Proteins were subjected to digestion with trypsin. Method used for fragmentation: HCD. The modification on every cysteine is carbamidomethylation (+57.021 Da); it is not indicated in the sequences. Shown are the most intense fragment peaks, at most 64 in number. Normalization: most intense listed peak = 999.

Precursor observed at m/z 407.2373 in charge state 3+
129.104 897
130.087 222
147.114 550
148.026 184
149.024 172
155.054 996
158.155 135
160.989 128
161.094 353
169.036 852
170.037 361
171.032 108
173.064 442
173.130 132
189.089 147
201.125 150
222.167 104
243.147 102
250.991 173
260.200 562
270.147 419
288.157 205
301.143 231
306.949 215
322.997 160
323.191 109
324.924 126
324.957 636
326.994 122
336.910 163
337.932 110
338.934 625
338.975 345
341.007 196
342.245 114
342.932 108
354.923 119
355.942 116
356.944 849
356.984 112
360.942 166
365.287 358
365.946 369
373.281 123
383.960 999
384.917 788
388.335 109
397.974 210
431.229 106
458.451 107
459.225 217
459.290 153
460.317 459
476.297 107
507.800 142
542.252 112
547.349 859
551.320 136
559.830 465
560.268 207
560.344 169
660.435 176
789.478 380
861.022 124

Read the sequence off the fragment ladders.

The precursor, m/z 407.2373 with charge state 3+, has neutral mass 1218.690 Da.

For the y series, read from the C-terminus and start from water plus a proton (19.018):
y1 147.114: +128.096 = K
y2 260.200: +113.086 = L/I
y3 373.281: +113.081 = L/I
y4 460.317: +87.036 = S
y5 547.349: +87.032 = S
y6 660.435: +113.086 = L/I
y7 789.478: +129.043 = E
Interval from the last y ion to the full peptide (MH+): 430.22 = an unresolved gap

b series, read from the N-terminus, beginning at a proton (1.007):
b2 189.089: +188.082 = tentatively G + M, or S + T, order unknown
b4 431.229: +242.140 = tentatively E + L/I, or K + N, order unknown
b5 560.268: +129.039 = E

So far the sequence reads {188.082}{242.140}ELSSLLK, with masses in place of the unread parts. I and L are not distinguished.

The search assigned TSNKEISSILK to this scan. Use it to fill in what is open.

Gap 188.082 -> TS (188.080)
Gap 242.140 -> NK (242.138)
The whole peptide comes to 1218.682 Da, against 1218.690 measured.

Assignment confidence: 99%
What each peak is:
129.10,y1-H2O
130.09,y1-NH3
147.11,y1
161.09,a2
189.09,b2
260.20,y2
270.15,int. ISS-H2O
288.16,int. ISS
373.28,y3
431.23,b4
459.23,int. SNKE
459.29,y8²⁺
460.32,y4
507.80,y9-NH3²⁺
547.35,y5
551.32,y10-NH3²⁺
559.83,y10²⁺
560.27,b5
660.44,y6
789.48,y7